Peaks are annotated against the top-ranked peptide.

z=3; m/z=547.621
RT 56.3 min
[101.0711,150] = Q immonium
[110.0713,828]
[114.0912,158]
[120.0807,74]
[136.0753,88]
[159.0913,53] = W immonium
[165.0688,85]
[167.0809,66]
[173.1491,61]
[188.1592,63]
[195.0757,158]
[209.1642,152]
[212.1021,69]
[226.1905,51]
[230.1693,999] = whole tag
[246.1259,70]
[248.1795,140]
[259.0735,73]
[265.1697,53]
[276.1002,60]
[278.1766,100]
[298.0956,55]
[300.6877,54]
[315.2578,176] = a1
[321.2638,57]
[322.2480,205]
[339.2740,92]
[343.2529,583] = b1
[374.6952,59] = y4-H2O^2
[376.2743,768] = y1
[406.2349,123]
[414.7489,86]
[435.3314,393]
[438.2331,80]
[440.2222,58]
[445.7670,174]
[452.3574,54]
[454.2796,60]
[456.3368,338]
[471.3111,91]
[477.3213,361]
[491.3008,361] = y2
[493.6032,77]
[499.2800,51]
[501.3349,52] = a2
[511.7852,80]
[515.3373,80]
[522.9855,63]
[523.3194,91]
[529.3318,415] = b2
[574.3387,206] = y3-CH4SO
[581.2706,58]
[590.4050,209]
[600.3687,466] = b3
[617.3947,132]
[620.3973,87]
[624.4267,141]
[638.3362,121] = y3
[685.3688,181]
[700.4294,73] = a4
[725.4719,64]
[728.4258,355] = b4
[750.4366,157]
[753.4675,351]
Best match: (tmt)-LWAQM(ox)QM(ox)DK(tmt)
Estimated probability: 99%
Chemical formula: C66[13C]8H119N15[15N]2O20S2; Share of listed intensity explained: 43%; Protein match: Ran-binding protein 3 (Ranbp3, Q9CT10); Organism: Mus musculus

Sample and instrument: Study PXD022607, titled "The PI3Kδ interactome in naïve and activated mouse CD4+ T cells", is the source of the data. The sample analysed here came from Mus musculus. The sample: material: CD4+ T cell blasts; extract: streptavidin affinity purification; mixed: p110δ-AviTag vs control pull-down, unstimulated vs TCR-stimulated. For digestion, trypsin was used. Tandem mass spectra were obtained on Q Exactive Plus by means of HCD fragmentation.